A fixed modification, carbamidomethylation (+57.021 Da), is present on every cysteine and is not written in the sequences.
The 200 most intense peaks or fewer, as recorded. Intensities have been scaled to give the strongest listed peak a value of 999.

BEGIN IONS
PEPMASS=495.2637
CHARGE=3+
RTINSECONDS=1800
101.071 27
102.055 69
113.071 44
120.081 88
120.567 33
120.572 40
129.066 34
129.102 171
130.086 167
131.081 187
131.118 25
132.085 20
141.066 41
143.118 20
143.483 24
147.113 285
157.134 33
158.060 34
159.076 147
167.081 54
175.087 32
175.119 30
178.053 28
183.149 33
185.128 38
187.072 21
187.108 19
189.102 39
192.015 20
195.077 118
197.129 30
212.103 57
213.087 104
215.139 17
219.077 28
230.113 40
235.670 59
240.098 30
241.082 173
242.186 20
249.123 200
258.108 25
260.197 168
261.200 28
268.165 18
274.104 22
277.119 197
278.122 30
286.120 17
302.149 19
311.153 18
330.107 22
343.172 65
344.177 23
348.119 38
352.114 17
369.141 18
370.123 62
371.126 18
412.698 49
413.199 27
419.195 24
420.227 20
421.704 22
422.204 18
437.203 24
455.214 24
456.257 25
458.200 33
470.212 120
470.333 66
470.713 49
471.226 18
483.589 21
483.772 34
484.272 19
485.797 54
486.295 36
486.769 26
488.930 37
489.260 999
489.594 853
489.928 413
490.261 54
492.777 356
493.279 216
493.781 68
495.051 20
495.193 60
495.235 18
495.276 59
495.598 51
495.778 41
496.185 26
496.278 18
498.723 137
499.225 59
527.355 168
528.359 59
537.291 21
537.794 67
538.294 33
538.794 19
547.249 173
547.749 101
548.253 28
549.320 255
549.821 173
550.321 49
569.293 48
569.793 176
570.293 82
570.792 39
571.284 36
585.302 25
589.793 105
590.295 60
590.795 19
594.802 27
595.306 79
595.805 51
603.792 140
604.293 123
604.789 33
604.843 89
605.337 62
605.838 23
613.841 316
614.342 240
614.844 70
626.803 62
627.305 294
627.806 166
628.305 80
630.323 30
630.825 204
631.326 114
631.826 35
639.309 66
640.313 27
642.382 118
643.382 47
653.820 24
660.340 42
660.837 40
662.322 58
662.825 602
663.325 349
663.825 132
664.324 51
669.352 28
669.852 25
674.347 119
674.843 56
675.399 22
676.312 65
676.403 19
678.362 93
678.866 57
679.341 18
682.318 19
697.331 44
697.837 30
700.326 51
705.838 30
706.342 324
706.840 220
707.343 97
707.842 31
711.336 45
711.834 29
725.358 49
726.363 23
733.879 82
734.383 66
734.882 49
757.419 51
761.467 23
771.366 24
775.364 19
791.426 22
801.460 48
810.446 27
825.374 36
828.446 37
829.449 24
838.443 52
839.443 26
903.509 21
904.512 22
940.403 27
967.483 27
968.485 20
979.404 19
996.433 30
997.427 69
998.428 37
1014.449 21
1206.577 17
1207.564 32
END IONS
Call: QEEIRADN(deam)GPIIK, probability 99%
Modified residues: deamidation on N8
Elemental formula: C63H106N18O23
Theoretical neutral mass: 1482.7678 Da
Mass error: +1.0 ppm
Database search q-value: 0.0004
Species: Caenorhabditis elegans
Measured neutral mass: 1482.769 Da
Order taken from the database: A6-D7, P10-I11
Peak annotations:
ion	m/z
a1	101.07
imm E	102.06
y1-H2O	129.10
y1-NH3	130.09
y1	147.11
internal-AD-CO	159.08
internal-AD	187.07
a2	230.11
y4++	235.67
b2-H2O	240.10
b2-NH3	241.08
y2-H2O	242.19
b2	258.11
y2	260.20
y2 13C	261.20
internal-GPI	268.17
internal-RAD	343.17
internal-RAD 13C	344.18
b3-H2O	369.14
b3-NH3	370.12
b3-NH3 13C	371.13
b7-H2O++	412.70
b7-H2O++ 13C	413.20
b7++	421.70
b7++ 13C	422.20
internal-IRAD	456.26
internal-RADN(deam)	458.20
b8-H2O++	470.21
y4	470.33
b8-H2O++ 13C	470.71
y9-H2O++	483.77
y9-H2O++ 13C	484.27
precursor-H2O+++	489.26
precursor-H2O+++ 13C	489.59
precursor-H2O+++ 13C2	489.93
precursor-H2O+++ 13C3	490.26
y9++	492.78
y9++ 13C	493.28
y9++ 13C2	493.78
b9-H2O++	498.72
b9-H2O++ 13C	499.23
y5	527.36
y5 13C	528.36
b10-H2O++	547.25
b10-H2O++ 13C	547.75
b10-H2O++ 13C2	548.25
y10++	549.32
y10++ 13C	549.82
y10++ 13C2	550.32
b11-H2O++	603.79
b11-H2O++ 13C	604.29
b11-H2O++ 13C2	604.79
y11++	613.84
y11++ 13C	614.34
y11++ 13C2	614.84
b5-NH3	639.31
b5-NH3 13C	640.31
y6	642.38
y6 13C	643.38
b12-H2O++	660.34
b12-H2O++ 13C	660.84
y12-H2O++	669.35
y12-H2O++ 13C	669.85
y12++	678.36
y12++ 13C	678.87
b7-NH3	825.37
y8	828.45
y8 13C	829.45
b8-NH3	940.40
b9-H2O	996.43
b9-NH3	997.43
b9-NH3 13C	998.43
b9	1014.45
b11-H2O	1206.58
b11-NH3	1207.56

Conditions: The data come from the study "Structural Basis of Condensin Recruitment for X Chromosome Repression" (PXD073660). The biological material was derived from Caenorhabditis elegans. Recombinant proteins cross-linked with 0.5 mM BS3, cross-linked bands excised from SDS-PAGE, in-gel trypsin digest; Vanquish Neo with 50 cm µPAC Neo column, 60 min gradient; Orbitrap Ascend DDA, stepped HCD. Digestion was done with trypsin. The data come from Orbitrap Ascend.